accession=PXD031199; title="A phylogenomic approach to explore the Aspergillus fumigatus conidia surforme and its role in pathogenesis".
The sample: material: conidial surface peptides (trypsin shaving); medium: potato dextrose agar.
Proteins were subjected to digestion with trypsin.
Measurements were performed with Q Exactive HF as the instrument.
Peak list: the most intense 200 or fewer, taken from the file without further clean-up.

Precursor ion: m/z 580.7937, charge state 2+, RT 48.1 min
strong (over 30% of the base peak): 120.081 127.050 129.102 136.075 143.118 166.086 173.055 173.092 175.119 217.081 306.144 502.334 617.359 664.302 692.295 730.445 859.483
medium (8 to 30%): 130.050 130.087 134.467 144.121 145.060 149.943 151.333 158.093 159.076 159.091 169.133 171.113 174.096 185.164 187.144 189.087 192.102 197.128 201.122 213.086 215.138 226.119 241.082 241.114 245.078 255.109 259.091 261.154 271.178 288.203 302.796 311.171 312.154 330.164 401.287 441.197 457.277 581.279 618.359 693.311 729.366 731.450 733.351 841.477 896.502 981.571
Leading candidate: GDEELDTLIR - 99%
Monoisotopic mass: 1159.5721 Da
Share of listed intensity explained: 30%
Backbone bonds with an ion: 8 of 9
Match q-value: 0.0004
Precursor neutral mass: 1159.573 Da
Marked peaks:
145.060 → a2
158.093 → y1-NH3
173.055 → b2
175.119 → y1
271.178 → y2-NH3
288.203 → y2
312.154 → internal-LDT-H2O
330.164 → internal-LDT
401.287 → y3
502.334 → y4
617.359 → y5
618.359 → y5 isotope
730.445 → y6
731.450 → y6 isotope
841.477 → y7-H2O
859.483 → y7